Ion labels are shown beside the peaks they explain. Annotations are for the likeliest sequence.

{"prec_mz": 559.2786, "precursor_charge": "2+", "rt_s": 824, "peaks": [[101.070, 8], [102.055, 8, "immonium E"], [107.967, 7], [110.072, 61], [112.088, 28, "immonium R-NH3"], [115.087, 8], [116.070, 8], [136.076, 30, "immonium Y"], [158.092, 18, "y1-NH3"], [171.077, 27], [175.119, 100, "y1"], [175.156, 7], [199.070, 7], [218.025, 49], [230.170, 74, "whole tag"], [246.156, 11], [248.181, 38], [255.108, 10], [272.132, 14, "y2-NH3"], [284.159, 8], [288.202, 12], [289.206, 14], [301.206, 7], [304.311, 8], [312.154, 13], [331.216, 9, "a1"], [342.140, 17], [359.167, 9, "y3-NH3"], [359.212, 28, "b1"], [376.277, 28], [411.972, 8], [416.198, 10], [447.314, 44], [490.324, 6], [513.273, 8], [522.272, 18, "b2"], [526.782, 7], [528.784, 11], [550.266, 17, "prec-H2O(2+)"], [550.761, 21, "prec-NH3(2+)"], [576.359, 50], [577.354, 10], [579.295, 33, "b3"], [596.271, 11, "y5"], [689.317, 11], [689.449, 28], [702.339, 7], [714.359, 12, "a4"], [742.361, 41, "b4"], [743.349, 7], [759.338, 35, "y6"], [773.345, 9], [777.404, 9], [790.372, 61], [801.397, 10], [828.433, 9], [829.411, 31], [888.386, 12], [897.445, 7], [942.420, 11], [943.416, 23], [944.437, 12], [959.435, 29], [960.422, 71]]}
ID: (tmt)-EYGYSNR [95%]
PTMs: a TMT 6/10/11-plex tag on the N-terminus
Chemical formula: C46[13C]4H73N12[15N]O16
Theoretical neutral mass: 1116.5403 Da
Precursor error: +2.1 ppm
Bond coverage: 5 of 6
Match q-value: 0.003

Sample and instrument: Sample species: Rattus norvegicus. Conditions of this sample: material: adenohypophysis; multiplexed conditions: negative control and GnRH (gonadorelin) treated. Protease used: trypsin. Instrument used: Q Exactive HF. Fragmentation used: HCD.